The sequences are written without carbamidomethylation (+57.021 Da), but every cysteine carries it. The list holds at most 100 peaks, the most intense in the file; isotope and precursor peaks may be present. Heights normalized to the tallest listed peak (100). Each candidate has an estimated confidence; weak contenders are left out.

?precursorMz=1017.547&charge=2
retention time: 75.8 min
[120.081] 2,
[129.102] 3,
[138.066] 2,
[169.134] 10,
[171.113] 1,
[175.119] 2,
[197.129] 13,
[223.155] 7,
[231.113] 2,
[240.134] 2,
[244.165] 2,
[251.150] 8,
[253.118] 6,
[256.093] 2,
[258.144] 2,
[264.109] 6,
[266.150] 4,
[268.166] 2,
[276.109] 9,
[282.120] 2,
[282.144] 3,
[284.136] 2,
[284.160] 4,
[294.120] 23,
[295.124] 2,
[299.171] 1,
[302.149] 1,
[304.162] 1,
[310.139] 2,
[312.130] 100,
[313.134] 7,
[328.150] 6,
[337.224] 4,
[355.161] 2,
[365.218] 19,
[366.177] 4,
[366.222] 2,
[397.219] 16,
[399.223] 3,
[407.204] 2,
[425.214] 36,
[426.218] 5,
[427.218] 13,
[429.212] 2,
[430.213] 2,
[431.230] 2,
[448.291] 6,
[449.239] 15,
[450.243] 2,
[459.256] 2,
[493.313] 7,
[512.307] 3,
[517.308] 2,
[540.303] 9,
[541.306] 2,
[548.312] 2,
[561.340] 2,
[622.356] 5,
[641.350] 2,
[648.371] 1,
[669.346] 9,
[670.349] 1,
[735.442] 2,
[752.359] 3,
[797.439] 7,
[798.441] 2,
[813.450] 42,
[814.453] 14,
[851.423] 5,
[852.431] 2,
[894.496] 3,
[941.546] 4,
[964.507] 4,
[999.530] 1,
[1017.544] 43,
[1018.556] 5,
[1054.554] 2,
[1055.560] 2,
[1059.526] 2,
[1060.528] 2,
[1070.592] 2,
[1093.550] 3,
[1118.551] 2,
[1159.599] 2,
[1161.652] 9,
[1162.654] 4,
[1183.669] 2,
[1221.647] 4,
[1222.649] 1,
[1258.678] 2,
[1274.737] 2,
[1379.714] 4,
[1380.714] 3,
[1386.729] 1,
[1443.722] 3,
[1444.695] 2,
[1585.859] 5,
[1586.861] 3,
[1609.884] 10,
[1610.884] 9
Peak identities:
253.118 → y2
449.239 → y4
548.312 → y5
813.450 → y8
941.546 → y9
1070.592 → y10
1183.669 → y11
1609.884 → y15
312.130 → b3
425.214 → b4
752.359 → b7
851.423 → b8
964.507 → b9
1093.550 → b10
1221.647 → b11
1585.859 → b15
431.230 → y4-H2O
294.120 → b3-H2O
407.204 → b4-H2O
284.136 → a3
397.219 → a4
1017.544 → precursor^2
169.134 → internal VP-CO
171.113 → internal AV
197.129 → internal VP
223.155 → internal HL-CO
240.134 → internal EK-H2O
251.150 → internal HL
258.144 → internal EK
266.150 → internal PPA
268.166 → internal PAV
284.160 → internal PVS
310.139 → internal PTE-H2O
328.150 → internal PTE
365.218 → internal PPAV
427.218 → internal PTEV
540.303 → internal PTEVI
561.340 → internal PPAVPV
669.346 → internal PTEVIE
120.081 → immonium F
295.124 → b3-H2O iso1
313.134 → b3 iso1
366.222 → internal PPAV iso1
426.218 → b4 iso1
450.243 → y4 iso1
541.306 → internal PTEVI iso1
670.349 → internal PTEVIE iso1
814.453 → y8 iso1
852.431 → b8 iso1
1222.649 → b11 iso1
1586.861 → b15 iso1
1610.884 → y15 iso1
Call: SSHLPTEVIEKPPAVPVSF 99%
Modifications: none; From protein: Microtubule-associated protein 1B (MAP1B, P46821); Residues: 1345-1363; Taxon: Homo sapiens; Observed mass: 2033.079 Da

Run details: Sample origin: Homo sapiens. Sample details: clinical group: histologically normal; time: fetal; material: brain; extract: basic reversed-phase peptide fractionation; method: basic reversed-phase fractionation, LTQ Orbitrap Elite; fraction: 24. The method of fragmentation was HCD.